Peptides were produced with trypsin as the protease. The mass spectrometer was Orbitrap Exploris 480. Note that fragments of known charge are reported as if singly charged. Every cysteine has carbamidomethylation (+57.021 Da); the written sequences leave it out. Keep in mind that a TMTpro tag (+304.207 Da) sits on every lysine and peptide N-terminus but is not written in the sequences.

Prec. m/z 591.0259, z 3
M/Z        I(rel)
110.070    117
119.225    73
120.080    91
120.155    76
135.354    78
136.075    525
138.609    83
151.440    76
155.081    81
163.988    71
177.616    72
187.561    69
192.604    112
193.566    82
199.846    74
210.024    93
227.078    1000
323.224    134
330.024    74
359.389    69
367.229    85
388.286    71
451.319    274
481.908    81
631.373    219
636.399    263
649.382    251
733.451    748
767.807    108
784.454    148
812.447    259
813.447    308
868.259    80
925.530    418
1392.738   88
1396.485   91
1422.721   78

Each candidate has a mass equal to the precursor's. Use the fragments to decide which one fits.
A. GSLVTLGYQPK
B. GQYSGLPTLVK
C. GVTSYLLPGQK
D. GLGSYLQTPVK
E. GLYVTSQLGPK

Option C. The counts of b and y ions that match are 1 for A, 1 for B, 7 for C, 1 for D and 2 for E.

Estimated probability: 99%
Assignments: 451.319 -> y1, 636.399 -> y3, 733.451 -> y4, 367.229 -> y4²⁺, 649.382 -> b4, 812.447 -> b5, 925.530 -> b6, 631.373 -> b4-H2O, 784.454 -> a5, 155.081 -> internal-PG, 136.075 -> immonium Y